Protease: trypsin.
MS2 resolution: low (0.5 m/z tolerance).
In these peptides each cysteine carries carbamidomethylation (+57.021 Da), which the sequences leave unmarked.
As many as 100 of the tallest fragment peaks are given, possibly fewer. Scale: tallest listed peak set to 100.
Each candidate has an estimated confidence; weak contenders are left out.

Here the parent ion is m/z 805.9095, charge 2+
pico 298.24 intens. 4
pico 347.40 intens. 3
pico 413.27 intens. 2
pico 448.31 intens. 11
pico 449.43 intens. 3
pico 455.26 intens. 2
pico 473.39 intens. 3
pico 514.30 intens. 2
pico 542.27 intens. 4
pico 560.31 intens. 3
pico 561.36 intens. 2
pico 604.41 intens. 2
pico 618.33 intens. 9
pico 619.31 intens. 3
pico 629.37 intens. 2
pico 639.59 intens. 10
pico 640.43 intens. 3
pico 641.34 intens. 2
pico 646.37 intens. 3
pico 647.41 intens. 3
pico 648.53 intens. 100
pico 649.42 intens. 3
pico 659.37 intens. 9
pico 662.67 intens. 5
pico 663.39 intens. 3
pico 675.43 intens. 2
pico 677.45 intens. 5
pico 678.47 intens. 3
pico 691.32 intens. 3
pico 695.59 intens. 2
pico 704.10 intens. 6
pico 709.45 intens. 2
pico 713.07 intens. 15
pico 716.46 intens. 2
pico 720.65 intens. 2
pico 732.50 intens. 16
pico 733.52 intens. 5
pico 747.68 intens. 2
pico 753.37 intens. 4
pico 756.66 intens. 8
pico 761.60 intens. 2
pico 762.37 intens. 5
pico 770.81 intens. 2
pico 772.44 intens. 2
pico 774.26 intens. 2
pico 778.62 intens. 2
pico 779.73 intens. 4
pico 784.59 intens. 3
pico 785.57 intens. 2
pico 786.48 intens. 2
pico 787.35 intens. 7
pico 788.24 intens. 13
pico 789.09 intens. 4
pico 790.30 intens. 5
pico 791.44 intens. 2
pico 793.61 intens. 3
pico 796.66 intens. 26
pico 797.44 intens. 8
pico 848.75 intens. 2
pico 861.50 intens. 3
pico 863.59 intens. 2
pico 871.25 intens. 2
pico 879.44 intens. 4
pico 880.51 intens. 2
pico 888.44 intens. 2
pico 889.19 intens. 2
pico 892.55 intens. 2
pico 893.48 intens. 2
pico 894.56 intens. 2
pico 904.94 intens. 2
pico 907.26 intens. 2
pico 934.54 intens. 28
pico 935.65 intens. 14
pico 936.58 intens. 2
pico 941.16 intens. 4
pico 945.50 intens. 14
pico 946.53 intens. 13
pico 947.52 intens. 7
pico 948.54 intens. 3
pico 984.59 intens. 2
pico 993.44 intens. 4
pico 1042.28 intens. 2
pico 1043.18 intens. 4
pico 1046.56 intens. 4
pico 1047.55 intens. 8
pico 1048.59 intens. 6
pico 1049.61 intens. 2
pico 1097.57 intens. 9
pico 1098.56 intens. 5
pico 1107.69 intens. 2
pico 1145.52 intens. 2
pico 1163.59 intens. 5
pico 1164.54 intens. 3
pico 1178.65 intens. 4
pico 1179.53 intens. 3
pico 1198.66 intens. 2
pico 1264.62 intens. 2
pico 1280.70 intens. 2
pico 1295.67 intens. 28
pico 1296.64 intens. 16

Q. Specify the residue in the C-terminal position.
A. Lysine, symbol K.

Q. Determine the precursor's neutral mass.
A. 1609.804 Da, the result of (m/z minus 1.00728) times 2.

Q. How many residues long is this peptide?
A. 15 residues long.

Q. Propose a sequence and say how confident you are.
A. VSEPTYMANGITLSK 0.99

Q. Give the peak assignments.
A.
448.31,y4
618.33,y6
732.50,y7
934.54,y9
1097.57,y10
1198.66,y11
1295.67,y12
648.53,y12 2+
713.07,y13 2+
413.27,b4
514.30,b5
677.45,b6
879.44,b8
993.44,b9
1163.59,b11
1264.62,b12
786.48,y8-NH3
639.59,y12-H2O 2+
298.24,b3-H2O
659.37,b6-H2O
790.30,b7-H2O
1145.52,b11-H2O
449.43,y4 isotope
619.31,y6 isotope
678.47,b6 isotope
733.52,y7 isotope
791.44,b7-H2O isotope
880.51,b8 isotope
935.65,y9 isotope
1098.56,y10 isotope
1164.54,b11 isotope
1296.64,y12 isotope

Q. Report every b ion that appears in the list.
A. b4, b5, b6, b8, b9, b11 and b12.

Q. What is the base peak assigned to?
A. What appears at m/z 648.53 is y12 2+, namely the last 12 residues (PTYMANGITLSK), charge 2+.